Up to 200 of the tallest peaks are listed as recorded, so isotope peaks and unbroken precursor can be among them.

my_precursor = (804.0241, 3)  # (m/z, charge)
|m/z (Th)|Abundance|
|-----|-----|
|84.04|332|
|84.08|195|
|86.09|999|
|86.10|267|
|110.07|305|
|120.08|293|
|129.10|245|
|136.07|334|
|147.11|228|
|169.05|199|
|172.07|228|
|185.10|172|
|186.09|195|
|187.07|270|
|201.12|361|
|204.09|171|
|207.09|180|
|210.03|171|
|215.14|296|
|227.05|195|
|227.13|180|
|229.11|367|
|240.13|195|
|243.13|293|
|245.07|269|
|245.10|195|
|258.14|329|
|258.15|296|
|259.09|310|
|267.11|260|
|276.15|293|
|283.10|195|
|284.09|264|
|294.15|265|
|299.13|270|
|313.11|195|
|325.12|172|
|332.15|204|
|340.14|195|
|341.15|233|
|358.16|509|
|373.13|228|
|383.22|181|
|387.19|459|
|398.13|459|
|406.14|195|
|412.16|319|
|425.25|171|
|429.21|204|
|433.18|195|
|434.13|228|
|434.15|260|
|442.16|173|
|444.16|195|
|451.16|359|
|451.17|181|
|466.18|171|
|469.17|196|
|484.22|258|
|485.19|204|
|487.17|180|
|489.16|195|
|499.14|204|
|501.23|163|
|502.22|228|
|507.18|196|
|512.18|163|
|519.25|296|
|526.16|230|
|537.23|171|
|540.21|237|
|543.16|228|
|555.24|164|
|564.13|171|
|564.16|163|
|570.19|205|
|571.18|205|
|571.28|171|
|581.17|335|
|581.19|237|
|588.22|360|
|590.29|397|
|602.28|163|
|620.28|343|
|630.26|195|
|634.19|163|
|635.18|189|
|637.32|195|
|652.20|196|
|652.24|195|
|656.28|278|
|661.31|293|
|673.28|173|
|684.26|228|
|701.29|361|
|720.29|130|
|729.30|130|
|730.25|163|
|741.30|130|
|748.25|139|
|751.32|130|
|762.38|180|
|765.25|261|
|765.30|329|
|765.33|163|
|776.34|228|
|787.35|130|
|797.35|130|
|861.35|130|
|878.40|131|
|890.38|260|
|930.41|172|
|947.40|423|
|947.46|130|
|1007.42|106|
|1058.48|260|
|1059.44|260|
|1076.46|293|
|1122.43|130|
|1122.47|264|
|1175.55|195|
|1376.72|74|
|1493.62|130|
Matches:
  M(+15.99)DGNM(+15.99)AILEDIVEGNDAANEEK 99%
Modifications: oxidation on M1 and oxidation on M5 | Calculated monoisotopic mass: 2409.0312 Da | Organism: Helicobacter pylori | Residues the ladder does not order: M1-N4, N19-E20
Ion assignments: 147.11 y1, 276.15 y2, 519.25 y4, 590.29 y5, 661.31 y6, 776.34 y7, 890.38 y8, 947.40 y9, 1076.46 y10, 1175.55 y11, 434.13 b4, 581.17 b5, 652.20 b6, 765.30 b7, 878.40 b8, 1007.42 b9, 1122.47 b10, 129.10 y1-H2O, 258.14 y2-H2O, 387.19 y3-H2O, 501.23 y4-H2O, 502.22 y4-NH3, 930.41 y9-NH3, 1058.48 y10-H2O, 1059.44 y10-NH3, 564.13 b5-NH3, 588.22 b6-CH4SO, 634.19 b6-H2O, 635.18 b6-NH3, 701.29 b7-CH4SO, 748.25 b7-NH3, 861.35 b8-NH3, 406.14 a4, 340.14 int. LED-H2O, 358.16 int. LED, 373.13 int. NEE, 84.04 imm E-H2O, 84.08 imm K-NH3, 86.09 imm L/I

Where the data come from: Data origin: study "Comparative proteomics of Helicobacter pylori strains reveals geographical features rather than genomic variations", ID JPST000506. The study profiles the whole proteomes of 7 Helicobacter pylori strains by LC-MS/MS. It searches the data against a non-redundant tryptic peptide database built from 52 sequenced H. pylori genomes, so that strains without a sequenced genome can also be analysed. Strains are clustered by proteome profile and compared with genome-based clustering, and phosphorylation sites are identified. Recorded for this sample: organism: Helicobacter pylori. Enzyme used for proteolysis: trypsin.